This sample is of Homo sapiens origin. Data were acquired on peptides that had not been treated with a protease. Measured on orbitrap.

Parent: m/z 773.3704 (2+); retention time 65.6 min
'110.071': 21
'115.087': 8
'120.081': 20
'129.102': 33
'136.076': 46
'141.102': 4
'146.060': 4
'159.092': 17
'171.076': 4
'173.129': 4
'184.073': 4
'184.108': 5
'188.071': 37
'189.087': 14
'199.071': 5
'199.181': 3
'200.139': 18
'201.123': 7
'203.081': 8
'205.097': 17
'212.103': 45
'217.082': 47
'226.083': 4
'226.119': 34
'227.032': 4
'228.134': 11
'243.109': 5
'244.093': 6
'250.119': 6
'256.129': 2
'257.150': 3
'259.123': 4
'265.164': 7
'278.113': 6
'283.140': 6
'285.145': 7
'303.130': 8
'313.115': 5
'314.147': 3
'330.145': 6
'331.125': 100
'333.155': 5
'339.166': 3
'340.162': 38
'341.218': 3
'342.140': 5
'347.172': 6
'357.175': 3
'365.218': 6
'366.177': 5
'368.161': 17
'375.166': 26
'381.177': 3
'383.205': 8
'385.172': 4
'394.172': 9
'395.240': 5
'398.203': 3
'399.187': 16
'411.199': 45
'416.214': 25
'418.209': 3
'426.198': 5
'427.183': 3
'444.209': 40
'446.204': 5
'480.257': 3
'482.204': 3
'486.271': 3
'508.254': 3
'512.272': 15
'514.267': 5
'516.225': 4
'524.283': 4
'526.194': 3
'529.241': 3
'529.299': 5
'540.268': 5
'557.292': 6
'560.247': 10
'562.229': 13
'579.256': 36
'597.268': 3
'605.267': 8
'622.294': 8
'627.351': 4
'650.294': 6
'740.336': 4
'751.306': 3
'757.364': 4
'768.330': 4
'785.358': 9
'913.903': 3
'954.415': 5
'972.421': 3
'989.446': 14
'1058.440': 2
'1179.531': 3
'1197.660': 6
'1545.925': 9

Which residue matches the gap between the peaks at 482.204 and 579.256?
Taking the difference yields 97.052, in agreement with proline (P), residue mass 97.053.

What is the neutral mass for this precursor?
The value is 1544.726 Da, the product of (m/z − 1.00728) and 2.

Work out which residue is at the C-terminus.
W (tryptophan).

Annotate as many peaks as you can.
136.08 (immonium Y), 159.09 (immonium W), 189.09 (a2), 199.07 (b2-H2O), 205.10 (y1), 217.08 (b2), 283.14 (internal NAP), 303.13 (a3), 313.12 (b3-H2O), 314.15 (internal QNA), 331.13 (b3), 339.17 (internal ENL-H2O), 340.16 (internal PQN), 341.22 (internal NLL), 357.18 (internal ENL), 368.16 (y2), 375.17 (internal PNY), 411.20 (internal PQNA), 416.21 (a4), 426.20 (b4-H2O), 427.18 (b4-NH3), 444.21 (b4), 446.20 (internal APNY), 482.20 (y3), 508.25 (internal PQNAP), 529.30 (a5), 540.27 (b5-NH3), 557.29 (b5), 562.23 (y4-NH3), 579.26 (y4), 622.29 (internal PQNAPN), 650.29 (y5), 972.42 (y8-NH3), 989.45 (y8)

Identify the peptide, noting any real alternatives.
SENLLPQNAPNYW
Probability correct: 99%

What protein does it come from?
Interferon-induced protein with tetratricopeptide repeats 3 (IFIT3, O14879), residues 406 to 418.

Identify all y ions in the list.
y1, y2, y3, y4, y5 and y8.